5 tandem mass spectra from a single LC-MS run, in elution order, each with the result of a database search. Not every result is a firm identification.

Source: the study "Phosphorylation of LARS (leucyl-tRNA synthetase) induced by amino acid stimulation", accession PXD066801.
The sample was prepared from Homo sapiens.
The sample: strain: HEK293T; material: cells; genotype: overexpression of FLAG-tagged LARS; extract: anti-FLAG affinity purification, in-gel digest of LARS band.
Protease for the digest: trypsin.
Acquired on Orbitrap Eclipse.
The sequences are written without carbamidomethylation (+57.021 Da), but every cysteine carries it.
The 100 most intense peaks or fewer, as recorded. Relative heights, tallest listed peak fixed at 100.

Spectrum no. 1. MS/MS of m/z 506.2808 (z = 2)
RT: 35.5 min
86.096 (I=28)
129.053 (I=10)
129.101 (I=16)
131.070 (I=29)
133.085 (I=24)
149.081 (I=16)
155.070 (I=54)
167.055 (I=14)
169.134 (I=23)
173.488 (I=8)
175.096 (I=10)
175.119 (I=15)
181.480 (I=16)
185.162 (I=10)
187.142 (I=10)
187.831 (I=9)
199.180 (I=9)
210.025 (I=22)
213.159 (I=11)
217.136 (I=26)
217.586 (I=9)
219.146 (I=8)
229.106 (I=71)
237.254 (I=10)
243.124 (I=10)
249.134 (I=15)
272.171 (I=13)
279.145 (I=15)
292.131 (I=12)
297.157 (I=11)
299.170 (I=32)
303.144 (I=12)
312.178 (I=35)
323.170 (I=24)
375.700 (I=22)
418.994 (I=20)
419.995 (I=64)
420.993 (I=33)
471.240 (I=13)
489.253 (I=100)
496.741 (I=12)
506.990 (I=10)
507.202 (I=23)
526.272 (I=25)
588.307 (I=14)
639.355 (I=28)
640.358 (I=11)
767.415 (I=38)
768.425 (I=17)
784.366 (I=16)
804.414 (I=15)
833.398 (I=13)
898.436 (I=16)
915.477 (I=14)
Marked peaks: none
Peptide: no reliable match

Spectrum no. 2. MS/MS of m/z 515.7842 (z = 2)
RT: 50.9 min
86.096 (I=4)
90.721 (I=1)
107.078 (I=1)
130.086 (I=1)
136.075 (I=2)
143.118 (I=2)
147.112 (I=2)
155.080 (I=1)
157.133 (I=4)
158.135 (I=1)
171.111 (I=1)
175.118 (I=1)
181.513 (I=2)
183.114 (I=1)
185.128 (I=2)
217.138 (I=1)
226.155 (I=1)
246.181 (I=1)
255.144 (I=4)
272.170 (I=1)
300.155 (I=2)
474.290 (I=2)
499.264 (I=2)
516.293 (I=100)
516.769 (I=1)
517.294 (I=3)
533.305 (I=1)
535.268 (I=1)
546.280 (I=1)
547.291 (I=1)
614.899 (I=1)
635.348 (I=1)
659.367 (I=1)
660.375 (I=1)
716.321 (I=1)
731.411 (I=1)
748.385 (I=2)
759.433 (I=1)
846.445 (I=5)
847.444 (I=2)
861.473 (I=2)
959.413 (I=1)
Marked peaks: none
Peptide: no reliable match

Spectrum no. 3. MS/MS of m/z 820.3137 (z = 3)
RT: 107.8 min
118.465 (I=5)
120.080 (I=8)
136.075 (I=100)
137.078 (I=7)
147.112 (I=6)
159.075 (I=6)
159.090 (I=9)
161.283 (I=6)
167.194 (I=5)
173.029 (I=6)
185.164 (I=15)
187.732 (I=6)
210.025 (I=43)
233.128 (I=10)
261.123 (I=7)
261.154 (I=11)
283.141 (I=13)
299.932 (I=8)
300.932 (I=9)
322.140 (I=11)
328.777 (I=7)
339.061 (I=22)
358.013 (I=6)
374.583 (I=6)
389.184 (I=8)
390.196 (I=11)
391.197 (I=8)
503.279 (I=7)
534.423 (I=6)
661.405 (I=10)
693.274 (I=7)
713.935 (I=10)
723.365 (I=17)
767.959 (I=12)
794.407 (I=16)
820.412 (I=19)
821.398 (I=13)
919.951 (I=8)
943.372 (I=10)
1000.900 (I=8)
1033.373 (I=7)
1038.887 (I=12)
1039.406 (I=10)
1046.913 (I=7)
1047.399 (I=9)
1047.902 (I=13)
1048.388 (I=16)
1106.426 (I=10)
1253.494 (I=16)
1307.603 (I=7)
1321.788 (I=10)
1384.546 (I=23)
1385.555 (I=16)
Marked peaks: none
Peptide: no confident match

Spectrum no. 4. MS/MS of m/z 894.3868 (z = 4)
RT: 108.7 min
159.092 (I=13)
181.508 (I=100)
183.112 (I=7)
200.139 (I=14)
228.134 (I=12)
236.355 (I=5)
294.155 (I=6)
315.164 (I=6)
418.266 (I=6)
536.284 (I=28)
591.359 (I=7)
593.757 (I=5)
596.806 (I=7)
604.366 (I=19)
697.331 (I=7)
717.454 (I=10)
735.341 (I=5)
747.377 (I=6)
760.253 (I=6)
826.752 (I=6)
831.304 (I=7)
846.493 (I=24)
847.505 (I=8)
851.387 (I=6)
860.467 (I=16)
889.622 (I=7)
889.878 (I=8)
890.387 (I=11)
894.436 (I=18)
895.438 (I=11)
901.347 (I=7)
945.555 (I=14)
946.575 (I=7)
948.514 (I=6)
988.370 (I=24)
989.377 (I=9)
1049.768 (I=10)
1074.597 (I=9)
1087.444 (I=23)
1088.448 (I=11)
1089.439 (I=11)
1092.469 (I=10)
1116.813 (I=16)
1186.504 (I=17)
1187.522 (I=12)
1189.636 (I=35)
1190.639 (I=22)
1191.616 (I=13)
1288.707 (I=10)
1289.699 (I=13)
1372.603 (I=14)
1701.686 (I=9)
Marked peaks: none
Peptide: no reliable match

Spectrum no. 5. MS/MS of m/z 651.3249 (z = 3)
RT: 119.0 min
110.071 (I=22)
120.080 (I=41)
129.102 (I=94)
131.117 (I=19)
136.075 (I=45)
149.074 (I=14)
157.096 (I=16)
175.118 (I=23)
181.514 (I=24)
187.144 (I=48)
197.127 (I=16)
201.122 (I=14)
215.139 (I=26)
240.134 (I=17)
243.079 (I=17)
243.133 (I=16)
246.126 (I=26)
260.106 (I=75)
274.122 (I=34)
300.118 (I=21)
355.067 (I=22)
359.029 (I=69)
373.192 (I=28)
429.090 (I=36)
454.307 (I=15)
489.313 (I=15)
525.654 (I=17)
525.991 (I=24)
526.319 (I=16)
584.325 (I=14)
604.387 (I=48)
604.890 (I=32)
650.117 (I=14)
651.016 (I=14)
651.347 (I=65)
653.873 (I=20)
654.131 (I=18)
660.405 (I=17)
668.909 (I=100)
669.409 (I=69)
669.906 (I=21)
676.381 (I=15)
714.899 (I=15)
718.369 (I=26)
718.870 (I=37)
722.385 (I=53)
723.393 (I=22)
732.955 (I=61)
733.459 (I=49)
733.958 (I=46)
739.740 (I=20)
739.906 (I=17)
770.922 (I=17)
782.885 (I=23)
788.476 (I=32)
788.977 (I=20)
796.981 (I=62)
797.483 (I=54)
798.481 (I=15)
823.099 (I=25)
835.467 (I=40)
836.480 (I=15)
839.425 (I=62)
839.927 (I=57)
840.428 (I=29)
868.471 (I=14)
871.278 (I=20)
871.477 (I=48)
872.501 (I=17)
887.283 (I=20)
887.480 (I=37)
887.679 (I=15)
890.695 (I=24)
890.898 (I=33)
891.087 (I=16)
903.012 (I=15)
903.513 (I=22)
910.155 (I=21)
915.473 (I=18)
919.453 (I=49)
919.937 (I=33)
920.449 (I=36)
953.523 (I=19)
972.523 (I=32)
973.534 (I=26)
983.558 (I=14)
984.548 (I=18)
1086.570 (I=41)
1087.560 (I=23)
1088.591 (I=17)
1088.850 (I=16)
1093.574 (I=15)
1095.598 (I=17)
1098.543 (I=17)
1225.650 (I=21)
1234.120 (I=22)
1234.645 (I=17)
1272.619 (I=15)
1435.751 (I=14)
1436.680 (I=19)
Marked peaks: none
Peptide: not identified
Several fragments fit a peptide of similar m/z: ICLEYWNHLAAELYR, charge 3, m/z 650.99; its peaks: 175.12 is y1, 274.12 is b2, 651.35 is y5, 722.39 is y6, 835.47 is y7, 972.52 is y8, 1086.57 is y9